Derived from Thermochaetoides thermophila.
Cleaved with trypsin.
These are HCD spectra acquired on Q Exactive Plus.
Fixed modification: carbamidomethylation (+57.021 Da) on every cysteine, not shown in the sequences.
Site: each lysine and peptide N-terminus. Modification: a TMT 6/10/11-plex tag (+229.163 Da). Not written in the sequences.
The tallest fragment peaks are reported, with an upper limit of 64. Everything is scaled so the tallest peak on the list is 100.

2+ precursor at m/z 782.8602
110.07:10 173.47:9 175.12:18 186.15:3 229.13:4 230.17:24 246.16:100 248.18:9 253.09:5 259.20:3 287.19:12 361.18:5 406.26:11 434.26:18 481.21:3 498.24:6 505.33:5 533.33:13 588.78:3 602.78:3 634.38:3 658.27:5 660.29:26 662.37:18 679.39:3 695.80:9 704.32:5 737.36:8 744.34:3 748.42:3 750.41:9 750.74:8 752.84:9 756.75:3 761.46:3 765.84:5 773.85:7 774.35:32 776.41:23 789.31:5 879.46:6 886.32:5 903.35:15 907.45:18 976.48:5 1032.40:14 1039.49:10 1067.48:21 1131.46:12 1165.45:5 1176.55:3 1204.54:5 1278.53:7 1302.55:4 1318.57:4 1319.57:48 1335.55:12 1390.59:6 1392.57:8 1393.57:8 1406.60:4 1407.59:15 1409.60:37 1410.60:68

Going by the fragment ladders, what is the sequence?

The precursor at m/z 782.8602, charge 2+, has a neutral mass of 1563.706 Da.

y fragments, read from the C-terminus, starting with one water and one proton (19.018):
y1 175.12: +156.10 = R
y2 246.16: +71.04 = A
y3 361.18: +115.02 = D
y4 498.24: +137.06 = H
y5 658.27: +160.03 = C(+57.02)
y6 789.31: +131.04 = M
y7 903.35: +114.04 = N
y8 1032.40: +129.05 = E
y9 1131.46: +99.06 = V
y10 1278.53: +147.07 = F
From: last y ion; to: whole peptide (MH+); difference: 286.18 = G with the terminal +229.16

b ions, from the N-terminus, starting at a proton (1.007):
b1 287.19: +286.18 = G with the terminal +229.16
b2 434.26: +147.07 = F
b3 533.33: +99.07 = V
b4 662.37: +129.04 = E
b5 776.41: +114.04 = N
b6 907.45: +131.04 = M
b7 1067.48: +160.03 = C(+57.02)
b8 1204.54: +137.06 = H
b9 1319.57: +115.03 = D
Subtract the last b ion from the whole peptide (MH+, less water): 227.13 = a gap consistent with A + R, or L/I + N, or Q + V

Peptide match GFVENMCHDAR; calc. mass 1563.713 Da.

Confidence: firm, 99%
Explained peaks:
110.07 immonium H
175.12 y1
229.13 y2-17
230.17 tag ion
246.16 y2
253.09 internal HD
259.20 a1
287.19 b1
361.18 y3
406.26 a2
434.26 b2
481.21 y4-17
498.24 y4
505.33 a3
533.33 b3
602.78 b8^2
634.38 a4
658.27 y5
660.29 b9^2
662.37 b4
695.80 b10^2
748.42 a5
773.85 prec-18^2
774.35 prec-17^2
776.41 b5
789.31 y6
879.46 a6
886.32 y7-17
903.35 y7
907.45 b6
1032.40 y8
1039.49 a7
1067.48 b7
1131.46 y9
1176.55 a8
1204.54 b8
1278.53 y10
1302.55 b9-17
1319.57 b9